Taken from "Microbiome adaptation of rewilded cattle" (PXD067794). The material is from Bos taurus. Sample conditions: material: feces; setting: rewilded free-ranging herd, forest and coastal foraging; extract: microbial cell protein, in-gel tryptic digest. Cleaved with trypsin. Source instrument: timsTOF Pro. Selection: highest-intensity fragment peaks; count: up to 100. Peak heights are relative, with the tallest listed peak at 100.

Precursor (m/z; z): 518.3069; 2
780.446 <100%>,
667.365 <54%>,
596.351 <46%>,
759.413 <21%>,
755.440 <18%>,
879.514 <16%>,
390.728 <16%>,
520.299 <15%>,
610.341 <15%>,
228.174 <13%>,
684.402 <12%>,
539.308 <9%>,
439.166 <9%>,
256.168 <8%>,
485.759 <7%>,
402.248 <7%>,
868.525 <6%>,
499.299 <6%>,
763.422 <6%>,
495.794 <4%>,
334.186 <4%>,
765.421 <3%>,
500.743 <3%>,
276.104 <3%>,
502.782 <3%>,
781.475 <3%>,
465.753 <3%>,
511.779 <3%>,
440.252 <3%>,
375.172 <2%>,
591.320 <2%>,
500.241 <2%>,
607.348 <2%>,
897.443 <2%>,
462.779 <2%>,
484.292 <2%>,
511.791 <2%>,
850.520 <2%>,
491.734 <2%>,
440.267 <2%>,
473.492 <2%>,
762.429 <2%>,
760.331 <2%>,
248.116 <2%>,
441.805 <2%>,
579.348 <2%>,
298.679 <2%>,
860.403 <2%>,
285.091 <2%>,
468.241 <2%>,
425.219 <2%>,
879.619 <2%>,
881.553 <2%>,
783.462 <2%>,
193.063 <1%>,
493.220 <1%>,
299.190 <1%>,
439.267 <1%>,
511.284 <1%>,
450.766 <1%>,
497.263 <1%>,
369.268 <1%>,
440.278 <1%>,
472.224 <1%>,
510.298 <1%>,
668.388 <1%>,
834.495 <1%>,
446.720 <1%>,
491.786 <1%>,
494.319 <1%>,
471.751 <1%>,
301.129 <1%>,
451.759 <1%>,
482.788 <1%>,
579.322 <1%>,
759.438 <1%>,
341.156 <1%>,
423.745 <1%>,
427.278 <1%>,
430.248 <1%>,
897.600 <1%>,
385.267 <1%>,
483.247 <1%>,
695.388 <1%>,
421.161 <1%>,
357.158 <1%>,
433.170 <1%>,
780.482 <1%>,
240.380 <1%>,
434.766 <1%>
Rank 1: [Carbamidomethyl]-VVLGAHNLR
Certainty: fair
Marked peaks:
m/z 780.446: y7
m/z 667.365: y6
m/z 879.514: y8
m/z 390.728: y7^2+
m/z 610.341: y5
m/z 228.174: a2
m/z 539.308: y4
m/z 256.168: b2
m/z 402.248: y3
m/z 763.422: y7-17
m/z 334.186: y6^2+
m/z 440.267: y8^2+